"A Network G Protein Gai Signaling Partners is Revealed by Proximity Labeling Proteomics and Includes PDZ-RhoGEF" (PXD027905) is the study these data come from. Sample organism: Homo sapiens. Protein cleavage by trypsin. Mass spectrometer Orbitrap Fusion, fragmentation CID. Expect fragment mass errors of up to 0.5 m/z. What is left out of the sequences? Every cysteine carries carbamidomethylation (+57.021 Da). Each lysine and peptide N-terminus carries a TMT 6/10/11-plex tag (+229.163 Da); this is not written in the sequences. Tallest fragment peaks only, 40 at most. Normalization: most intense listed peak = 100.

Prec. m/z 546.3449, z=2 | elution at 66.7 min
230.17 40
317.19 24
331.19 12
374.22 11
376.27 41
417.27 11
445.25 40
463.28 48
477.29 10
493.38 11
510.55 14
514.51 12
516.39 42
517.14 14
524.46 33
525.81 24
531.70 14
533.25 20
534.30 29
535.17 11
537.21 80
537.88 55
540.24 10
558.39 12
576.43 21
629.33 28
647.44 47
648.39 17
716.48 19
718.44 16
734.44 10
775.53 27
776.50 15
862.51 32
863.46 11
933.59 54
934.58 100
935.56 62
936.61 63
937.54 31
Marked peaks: {"b1": 317.19, "b2": 374.22, "y1": 376.27, "a3": 417.27, "b3": 445.25, "y2": 463.28, "b4": 516.39, "precursor-H2O 2+": 537.21, "y3-H2O": 558.39, "y3": 576.43, "b5": 629.33, "y4": 647.44, "y4 iso1": 648.39, "b6": 716.48, "y5": 718.44, "y6": 775.53, "y6 iso1": 776.50}
Proposed sequence: SGAALSK
P(correct): 0.99
Competing matches: none
Precursor error: +0.0 ppm | Matched intensity: 42% | Cleavages seen: 6 of 6